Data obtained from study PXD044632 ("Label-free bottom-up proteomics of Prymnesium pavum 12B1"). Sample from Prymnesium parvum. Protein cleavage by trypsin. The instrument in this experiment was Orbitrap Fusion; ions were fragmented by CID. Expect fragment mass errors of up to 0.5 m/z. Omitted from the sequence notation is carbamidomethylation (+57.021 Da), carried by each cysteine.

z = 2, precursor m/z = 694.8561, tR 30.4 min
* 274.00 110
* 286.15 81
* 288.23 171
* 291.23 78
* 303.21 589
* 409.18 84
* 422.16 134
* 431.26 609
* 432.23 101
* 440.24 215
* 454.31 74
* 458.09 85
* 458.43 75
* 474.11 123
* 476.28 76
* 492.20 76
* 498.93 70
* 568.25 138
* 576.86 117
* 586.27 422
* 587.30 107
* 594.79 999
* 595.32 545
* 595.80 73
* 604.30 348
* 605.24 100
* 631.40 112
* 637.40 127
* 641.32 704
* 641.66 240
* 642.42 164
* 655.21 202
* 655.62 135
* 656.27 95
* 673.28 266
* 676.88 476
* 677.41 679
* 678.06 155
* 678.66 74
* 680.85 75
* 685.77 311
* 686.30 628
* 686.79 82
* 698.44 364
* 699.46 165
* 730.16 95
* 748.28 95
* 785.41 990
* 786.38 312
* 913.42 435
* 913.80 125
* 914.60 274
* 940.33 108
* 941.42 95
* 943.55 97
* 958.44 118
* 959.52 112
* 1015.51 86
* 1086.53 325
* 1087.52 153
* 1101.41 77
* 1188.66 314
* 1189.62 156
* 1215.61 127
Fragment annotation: 303.21 is y2+; 431.26 is y3+; 641.32 is y5+; 698.44 is y6+; 785.41 is y7+; 913.42 is y8+; 1188.66 is y11+; 594.79 is y11++; 288.23 is b3+; 476.28 is b5+; 604.30 is b6+; 748.28 is b8+; 958.44 is b10+; 1086.53 is b11+; 286.15 is y2-NH3+; 498.93 is y9-H2O++; 458.43 is b5-H2O+; 586.27 is b6-H2O+; 673.28 is b7-H2O+; 686.30 is parent-H2O++; 432.23 is y3+ isotope; 605.24 is b6+ isotope; 699.46 is y6+ isotope; 786.38 is y7+ isotope; 1087.52 is b11+ isotope; 1189.62 is y11+ isotope
Interpretation: TVSSTQSGPLQQR - secure, 99%
PTMs: none
Molecular formula: C56H97N19O22
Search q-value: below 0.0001
Protein's organism: Prymnesium parvum
Stretches of unproven order: T1-V2, S4-T5, P9-L10, Q12-R13